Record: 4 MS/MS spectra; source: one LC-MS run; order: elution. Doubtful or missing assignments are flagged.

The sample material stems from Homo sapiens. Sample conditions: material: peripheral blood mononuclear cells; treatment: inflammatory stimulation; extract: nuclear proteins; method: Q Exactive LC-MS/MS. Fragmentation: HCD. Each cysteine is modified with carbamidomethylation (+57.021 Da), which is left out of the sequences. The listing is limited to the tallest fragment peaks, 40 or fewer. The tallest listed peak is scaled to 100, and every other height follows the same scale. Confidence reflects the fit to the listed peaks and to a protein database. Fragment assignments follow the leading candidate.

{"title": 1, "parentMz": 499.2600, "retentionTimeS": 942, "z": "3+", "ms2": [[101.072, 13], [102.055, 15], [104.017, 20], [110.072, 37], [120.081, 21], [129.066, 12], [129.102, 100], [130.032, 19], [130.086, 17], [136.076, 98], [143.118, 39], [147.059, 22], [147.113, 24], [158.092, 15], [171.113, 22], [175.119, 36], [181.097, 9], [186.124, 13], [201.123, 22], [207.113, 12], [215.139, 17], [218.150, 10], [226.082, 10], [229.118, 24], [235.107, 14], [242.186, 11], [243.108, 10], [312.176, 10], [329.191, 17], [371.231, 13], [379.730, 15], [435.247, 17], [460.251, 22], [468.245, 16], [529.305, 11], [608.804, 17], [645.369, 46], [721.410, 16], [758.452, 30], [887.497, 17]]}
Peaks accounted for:
y1-18 129.102
Y immonium 136.076
y1 147.113
y2-17 201.123
y1-17 130.086
E immonium 102.055
y7-17^2+ 371.231
y2 218.150
Assignment: CN[Deamidated]YAVELGKNKAK (35%) / CNYAVELGKN[Deamidated]KAK (20%) / CNYAVELGKNKAK selected as M+1 (5%)

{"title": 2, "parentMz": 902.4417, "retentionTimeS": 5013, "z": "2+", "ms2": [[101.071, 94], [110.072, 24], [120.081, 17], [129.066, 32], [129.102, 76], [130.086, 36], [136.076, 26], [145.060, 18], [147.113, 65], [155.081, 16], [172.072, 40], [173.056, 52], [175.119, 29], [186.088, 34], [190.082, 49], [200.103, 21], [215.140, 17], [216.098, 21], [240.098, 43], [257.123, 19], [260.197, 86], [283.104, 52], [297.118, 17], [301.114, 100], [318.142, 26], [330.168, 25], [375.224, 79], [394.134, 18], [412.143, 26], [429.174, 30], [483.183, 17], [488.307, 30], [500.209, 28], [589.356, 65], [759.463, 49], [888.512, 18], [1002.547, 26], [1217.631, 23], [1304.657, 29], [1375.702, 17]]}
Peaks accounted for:
b3 301.114
Q immonium 101.071
y2 260.197
y3 375.224
y1-18 129.102
y1 147.113
y5 589.356
b2 173.056
b3-18 283.104
y7 759.463
y1-17 130.086
int GQ 186.088
y4 488.307
b4 429.174
y12 1304.657
b5 500.209
b4-17 412.143
y9 1002.547
int TID 330.168
y11 1217.631
int QA 200.103
int SQ 216.098
int QQ 257.123
a2 145.060
y8 888.512
y13 1375.702
int LT 215.140
b5-17 483.183
Assignment: N[Deamidated]GQQASSQNEGLTIDLK (65%) / NGQ[Deamidated]QASSQNEGLTIDLK (30%)
These differ only in where the modification sits.

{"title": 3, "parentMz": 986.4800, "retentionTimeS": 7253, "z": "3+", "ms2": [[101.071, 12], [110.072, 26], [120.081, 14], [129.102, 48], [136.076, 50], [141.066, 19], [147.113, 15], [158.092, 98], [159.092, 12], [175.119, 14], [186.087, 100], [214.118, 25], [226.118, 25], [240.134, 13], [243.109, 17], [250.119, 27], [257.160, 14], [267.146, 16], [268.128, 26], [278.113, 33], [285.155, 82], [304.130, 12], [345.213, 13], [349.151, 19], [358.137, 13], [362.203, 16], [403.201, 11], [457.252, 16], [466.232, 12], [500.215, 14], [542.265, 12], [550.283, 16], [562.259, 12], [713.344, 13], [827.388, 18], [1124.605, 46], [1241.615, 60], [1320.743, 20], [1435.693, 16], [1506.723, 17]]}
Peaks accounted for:
b2 186.087
a2 158.092
b3 285.155
y11 1241.615
Y immonium 136.076
y1-18 129.102
int NY 278.113
int NY-28 250.119
H immonium 110.072
b3-17 268.128
int VN 214.118
int NYA 349.151
y7 827.388
int NQ 243.109
y14 1506.723
y13 1435.693
y3 362.203
y5 550.283
b3-18 267.146
y1 147.113
F immonium 120.081
a3 257.160
y6 713.344
int DNQ 358.137
Q immonium 101.071
b5 562.259
Assignment: NAVNYAADNQIYIAGHPAFVNYSTSQK selected as M+1 (85%)

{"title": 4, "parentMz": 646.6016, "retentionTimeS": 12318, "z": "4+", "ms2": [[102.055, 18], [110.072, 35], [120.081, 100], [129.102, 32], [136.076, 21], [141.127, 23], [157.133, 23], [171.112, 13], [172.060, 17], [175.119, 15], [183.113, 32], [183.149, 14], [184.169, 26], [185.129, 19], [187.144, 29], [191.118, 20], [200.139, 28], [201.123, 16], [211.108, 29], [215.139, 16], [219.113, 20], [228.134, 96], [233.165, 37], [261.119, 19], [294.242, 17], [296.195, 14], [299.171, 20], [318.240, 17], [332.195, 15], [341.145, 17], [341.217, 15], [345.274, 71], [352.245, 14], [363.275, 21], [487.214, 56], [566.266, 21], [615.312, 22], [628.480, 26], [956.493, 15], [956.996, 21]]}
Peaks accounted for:
F immonium 120.081
b2 228.134
y4 487.214
H immonium 110.072
b2-17 211.108
a2 200.139
int LA-28 157.133
y5 615.312
y16^2+ isotope 956.996
Y immonium 136.076
int AF-28 191.118
int AF 219.113
int NLA 299.171
y2 261.119
int LA 185.129
E immonium 102.055
int PEN 341.145
y16^2+ 956.493
int LAF 332.195
b3 341.217
Assignment: LNLAFIANLFNRYPALHKPENQ (90%)